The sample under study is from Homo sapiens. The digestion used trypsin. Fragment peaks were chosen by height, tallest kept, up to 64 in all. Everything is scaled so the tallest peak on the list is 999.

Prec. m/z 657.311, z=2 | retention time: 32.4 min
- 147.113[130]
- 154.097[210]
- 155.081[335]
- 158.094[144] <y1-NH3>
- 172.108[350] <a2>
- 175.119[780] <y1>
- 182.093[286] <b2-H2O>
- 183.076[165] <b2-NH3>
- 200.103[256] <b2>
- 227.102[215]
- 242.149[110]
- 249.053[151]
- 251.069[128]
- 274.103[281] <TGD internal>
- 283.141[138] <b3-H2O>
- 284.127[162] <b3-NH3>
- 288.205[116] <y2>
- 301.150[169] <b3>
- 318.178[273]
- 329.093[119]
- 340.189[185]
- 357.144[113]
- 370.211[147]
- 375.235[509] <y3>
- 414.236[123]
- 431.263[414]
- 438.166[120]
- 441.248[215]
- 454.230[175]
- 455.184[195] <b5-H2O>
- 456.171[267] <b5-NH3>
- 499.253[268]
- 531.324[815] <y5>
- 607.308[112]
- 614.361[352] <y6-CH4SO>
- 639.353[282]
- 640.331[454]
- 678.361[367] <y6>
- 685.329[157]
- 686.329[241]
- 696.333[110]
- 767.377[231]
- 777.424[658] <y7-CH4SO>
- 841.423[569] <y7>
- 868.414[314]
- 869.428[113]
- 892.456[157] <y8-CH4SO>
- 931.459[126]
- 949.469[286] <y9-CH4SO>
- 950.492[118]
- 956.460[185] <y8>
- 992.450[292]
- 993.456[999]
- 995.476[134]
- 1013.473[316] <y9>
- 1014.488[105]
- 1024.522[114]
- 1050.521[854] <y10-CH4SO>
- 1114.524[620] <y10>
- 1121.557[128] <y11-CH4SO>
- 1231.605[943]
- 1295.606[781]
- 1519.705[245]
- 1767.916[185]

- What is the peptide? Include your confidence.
  QATGDYM[+15.9949]GVSLR - confident, 99%